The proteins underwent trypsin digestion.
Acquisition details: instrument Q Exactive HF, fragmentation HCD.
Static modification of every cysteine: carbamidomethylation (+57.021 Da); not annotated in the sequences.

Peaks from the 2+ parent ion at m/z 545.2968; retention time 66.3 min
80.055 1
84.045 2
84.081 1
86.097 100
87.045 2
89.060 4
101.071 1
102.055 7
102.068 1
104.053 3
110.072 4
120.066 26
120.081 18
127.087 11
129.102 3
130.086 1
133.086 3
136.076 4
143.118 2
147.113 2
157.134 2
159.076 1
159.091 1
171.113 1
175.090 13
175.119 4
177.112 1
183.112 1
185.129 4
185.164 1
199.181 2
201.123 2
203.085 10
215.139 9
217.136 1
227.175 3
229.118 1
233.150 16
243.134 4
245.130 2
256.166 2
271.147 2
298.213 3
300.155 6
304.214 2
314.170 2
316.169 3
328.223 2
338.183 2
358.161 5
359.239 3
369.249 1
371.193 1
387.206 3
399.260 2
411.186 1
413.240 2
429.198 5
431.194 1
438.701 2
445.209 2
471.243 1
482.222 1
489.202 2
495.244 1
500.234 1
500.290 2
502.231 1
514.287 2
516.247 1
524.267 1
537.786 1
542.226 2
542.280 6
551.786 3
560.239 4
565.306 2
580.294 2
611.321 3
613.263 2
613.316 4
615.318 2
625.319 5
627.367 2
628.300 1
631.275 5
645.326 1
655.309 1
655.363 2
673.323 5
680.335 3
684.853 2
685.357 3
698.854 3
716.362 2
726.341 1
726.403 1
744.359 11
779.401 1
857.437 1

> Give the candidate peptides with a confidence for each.
AMLEDIAILT [99%]

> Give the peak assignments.
120.07  y1
233.15  y2
203.09  b2
316.17  b3
445.21  b4
560.24  b5
673.32  b6
744.36  b7
857.44  b8
102.06  y1-H2O
215.14  y2-H2O
328.22  y3-H2O
399.26  y4-H2O
627.37  y6-H2O
542.23  b5-H2O
655.31  b6-H2O
175.09  a2
645.33  a6
716.36  a7
157.13  int IA-CO
185.13  int IA
199.18  int IL-CO
201.12  int DI-CO
217.14  int ML-CO
227.18  int IL
229.12  int DI
243.13  int LE
245.13  int ML
298.21  int IAI
300.16  int DIA
358.16  int LED
413.24  int DIAI
429.20  int EDIA
471.24  int LEDI
489.20  int MLED
84.05  immonium E-H2O
86.10  immonium L/I
104.05  immonium M

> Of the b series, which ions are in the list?
b2, b3, b4, b5, b6, b7 and b8.

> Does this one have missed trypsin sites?
Zero missed sites.

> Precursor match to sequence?
theoretical_mz=545.2967; error=+0.3 ppm.

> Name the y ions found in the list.
y1 and y2.